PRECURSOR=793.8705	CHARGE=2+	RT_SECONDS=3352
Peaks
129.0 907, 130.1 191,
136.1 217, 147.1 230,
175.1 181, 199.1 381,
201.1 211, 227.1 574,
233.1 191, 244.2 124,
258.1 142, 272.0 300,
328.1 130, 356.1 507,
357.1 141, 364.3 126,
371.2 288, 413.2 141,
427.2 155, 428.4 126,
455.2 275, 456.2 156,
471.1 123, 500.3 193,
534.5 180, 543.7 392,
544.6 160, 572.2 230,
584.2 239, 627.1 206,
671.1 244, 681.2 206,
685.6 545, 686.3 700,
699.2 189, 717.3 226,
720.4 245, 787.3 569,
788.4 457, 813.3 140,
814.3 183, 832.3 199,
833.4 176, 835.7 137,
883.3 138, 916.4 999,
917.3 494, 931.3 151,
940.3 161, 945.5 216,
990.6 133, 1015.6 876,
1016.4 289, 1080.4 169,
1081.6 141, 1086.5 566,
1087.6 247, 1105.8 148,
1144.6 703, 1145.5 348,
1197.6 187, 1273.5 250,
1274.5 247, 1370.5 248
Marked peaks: 175.1 y1+ +R | 272.0 y2+ +P | 371.2 y3+ +V | 500.3 y4+ +E | 686.3 y5+ +W | 787.3 y6+ +T | 916.4 y7+ +E | 1015.6 y8+ +V | 1144.6 y9+ +E | 1273.5 y10+ +E | 1370.5 y11+ +P | 685.6 y11++ | 572.2 b5+ | 671.1 b6+ +V | 199.1 b2-H2O+ | 883.3 b8-H2O+ | 917.3 y7+ M+1 | 1016.4 y8+ M+1 | 1145.5 y9+ M+1 | 1274.5 y10+ M+1
Suggested sequence: TDPEEVETWEVPR
Match probability: 99%
Could also be: none found
Modified residues: none
Molecular formula: C69H103N17O26
Calculated monoisotopic mass: 1585.7260 Da
Precursor error: +0.3 ppm
Cleavages seen: 11 of 12
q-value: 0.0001
Observed mass: 1585.726 Da

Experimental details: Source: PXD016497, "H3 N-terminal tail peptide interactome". The sample was obtained from Xenopus laevis. Conditions of this sample: material: egg extract; extract: biotinylated H3.3 N-terminal tail peptide pull-down, streptavidin beads. Digested with trypsin. The fragmentation method was HCD, and the measurements were made on Orbitrap Fusion. Fragment m/z values are accurate only to about 0.5.